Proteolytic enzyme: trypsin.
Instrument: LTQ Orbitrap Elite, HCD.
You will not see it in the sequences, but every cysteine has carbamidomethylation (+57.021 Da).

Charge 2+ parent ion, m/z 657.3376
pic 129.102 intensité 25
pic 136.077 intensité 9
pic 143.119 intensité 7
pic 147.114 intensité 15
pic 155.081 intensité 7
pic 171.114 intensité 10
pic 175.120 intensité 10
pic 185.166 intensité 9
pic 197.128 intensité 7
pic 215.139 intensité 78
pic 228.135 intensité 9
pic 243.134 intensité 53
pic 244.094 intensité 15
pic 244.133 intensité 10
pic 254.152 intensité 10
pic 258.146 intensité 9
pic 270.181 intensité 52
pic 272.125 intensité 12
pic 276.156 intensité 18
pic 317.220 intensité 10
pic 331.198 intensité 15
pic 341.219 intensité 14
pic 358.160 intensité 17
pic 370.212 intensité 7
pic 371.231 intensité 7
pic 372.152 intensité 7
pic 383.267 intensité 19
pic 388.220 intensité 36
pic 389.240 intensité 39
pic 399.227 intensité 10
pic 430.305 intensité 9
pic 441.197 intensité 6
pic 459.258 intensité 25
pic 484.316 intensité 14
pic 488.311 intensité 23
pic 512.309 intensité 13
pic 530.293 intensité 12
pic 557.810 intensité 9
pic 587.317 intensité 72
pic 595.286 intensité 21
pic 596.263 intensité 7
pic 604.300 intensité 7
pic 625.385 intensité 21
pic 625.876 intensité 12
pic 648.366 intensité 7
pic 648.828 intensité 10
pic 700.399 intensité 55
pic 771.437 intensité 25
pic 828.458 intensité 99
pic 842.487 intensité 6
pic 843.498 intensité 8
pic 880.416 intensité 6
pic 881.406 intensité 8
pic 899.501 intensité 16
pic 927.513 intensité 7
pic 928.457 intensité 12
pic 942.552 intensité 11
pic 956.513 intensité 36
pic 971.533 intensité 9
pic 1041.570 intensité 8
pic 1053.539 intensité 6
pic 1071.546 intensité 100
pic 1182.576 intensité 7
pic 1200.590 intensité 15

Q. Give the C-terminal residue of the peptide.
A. K, lysine.

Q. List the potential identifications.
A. LEDGAGALGAAGPSK, firm, 99%

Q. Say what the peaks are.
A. y1 147.114; y3 331.198; y4 388.220; y5 459.258; y6 530.293; y7 587.317; y8 700.399; y9 771.437; y10 828.458; y11 899.501; y12 956.513; y13 1071.546; y14 1200.590; b2 243.134; b3 358.160; y1-H2O 129.102; y4-H2O 370.212; y13-H2O 1053.539; y14-H2O 1182.576; b7-H2O 596.263; a2 215.139; prec-NH3²⁺ 648.828; LG-CO internal 143.119; GP internal 155.081; LG internal 171.114; DGA internal 244.094

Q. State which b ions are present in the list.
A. b2 and b3.